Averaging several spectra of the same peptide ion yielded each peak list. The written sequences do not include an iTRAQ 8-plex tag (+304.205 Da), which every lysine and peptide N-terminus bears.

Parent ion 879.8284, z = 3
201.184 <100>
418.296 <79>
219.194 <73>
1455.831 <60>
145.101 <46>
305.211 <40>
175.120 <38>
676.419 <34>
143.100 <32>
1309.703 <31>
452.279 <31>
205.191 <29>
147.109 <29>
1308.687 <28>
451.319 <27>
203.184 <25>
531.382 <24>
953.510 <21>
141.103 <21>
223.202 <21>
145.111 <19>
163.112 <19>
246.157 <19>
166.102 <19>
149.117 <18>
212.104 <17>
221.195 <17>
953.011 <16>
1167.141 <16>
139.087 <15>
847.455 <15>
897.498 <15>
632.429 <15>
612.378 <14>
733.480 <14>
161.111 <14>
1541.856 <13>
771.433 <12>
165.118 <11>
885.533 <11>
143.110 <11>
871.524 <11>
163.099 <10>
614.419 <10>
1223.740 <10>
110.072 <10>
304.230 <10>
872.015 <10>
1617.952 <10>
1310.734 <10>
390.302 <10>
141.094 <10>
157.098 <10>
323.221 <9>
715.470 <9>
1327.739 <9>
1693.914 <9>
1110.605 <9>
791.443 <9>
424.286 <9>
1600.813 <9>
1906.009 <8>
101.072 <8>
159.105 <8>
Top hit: LLTTPNPEEDKDLQLFR (0.99)
Intensity explained: 29%
Bonds covered: 9 of 16
Protein: Biotin synthase (bioB, P12996)
Protein positions: 290-306
Organism: Escherichia coli
Order not fixed by the main ion series: P5-N6, P7-D10, L13-F16
Interpreted peaks: 418.296 is b1, 305.211 is intact tag, 175.120 is y1, 676.419 is y5, 531.382 is b2, 953.510 is y13++ isotope, 953.011 is y13++, 847.455 is y11++, 632.429 is b3, 612.378 is y7++, 733.480 is b4, 614.419 is b3-H2O, 1223.740 is y7, 390.302 is a1, 715.470 is b4-H2O, 1693.914 is y11, 1110.605 is y16++, 791.443 is y6, 101.072 is imm. Q

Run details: Derived from Escherichia coli. Fragment ions were generated by HCD.